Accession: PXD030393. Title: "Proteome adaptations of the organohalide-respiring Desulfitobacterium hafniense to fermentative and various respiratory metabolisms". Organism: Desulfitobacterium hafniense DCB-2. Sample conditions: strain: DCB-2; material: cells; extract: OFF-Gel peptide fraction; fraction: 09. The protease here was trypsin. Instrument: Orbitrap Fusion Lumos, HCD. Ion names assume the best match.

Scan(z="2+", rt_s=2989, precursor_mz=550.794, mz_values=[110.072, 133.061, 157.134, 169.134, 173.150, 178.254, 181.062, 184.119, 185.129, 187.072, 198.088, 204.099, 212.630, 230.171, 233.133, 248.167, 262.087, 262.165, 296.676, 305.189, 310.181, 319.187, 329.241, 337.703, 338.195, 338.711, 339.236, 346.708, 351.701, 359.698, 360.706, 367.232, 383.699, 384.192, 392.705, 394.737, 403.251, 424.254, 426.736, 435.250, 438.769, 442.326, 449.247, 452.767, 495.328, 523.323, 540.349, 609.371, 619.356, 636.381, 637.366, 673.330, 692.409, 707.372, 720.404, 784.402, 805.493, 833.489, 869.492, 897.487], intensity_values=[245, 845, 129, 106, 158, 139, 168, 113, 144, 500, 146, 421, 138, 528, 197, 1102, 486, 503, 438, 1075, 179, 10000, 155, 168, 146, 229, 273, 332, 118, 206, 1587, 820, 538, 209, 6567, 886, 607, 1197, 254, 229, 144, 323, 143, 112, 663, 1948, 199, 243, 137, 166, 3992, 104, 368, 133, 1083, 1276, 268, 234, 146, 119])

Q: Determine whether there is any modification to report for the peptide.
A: Yes. To report: a TMT 6/10/11-plex tag on the N-terminus and oxidation on M5.

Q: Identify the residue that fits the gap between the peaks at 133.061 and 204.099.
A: The residue mass of alanine (A) is 71.037, which matches the gap of 71.038.

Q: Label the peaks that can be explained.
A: 110.072 imm(H); 133.061 y1+; 157.134 LA-CO internal; 185.129 LA internal; 187.072 y2-NH3+; 204.099 y2+; 230.171 intact tag; 262.087 NM[Oxidation] internal; 310.181 b4-H2O++; 319.187 b4++; 339.236 a1+; 367.232 b1+; 383.699 b5-H2O++; 384.192 b5-NH3++; 392.705 b5++; 424.254 b2+; 449.247 b6++; 495.328 a3+; 523.323 b3+; 609.371 a4+; 619.356 b4-H2O+; 637.366 b4+; 720.404 b5-CH4SO+; 784.402 b5+; 833.489 b6-CH4SO+; 869.492 a6+; 897.487 b6+

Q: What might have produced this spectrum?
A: [TMT6plex]-HGVNM[Oxidation]LAN
How sure: 99%

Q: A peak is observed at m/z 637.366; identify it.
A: m/z 637.366 is identified as b4+, representing the first 4 residues (HGVN), charge 1+.

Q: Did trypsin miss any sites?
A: None.

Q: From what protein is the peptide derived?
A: 4Fe-4S ferredoxin, iron-sulfur binding (Dhaf_0257, B8G0Q6), residues 476 to 483.